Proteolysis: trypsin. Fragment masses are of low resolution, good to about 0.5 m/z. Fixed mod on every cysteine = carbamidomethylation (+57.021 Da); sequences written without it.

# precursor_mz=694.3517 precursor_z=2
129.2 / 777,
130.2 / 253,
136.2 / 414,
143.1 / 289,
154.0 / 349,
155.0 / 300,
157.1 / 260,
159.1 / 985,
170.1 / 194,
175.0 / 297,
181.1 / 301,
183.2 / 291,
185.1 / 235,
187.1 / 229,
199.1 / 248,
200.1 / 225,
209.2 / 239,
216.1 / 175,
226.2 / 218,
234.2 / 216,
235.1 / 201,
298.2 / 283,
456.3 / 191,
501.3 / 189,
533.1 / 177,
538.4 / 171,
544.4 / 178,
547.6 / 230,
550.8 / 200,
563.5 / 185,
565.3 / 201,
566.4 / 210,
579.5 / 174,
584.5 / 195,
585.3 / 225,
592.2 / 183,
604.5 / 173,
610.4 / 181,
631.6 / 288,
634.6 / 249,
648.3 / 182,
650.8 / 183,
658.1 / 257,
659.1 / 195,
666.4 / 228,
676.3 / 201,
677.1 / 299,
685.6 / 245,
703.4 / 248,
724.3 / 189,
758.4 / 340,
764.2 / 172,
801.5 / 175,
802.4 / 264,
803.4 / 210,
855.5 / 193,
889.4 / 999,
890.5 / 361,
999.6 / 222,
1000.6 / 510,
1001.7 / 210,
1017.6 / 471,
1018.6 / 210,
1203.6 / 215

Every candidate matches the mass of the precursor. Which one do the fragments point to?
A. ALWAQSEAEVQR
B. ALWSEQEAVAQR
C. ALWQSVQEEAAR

ALWQSVQEEAAR, listed as C.

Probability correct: 0.99
Fragment assignments:
  157.1 a2+ or y1-H2O+
  159.1 imm W
  175.0 y1+
  185.1 b2+
  685.6 precursor-H2O++
  703.4 y6+
  802.4 y7+
  889.4 y8+
  890.5 y8+ M+1
  999.6 y9-H2O+
  1017.6 y9+
  1018.6 y9+ M+1
  1203.6 y10+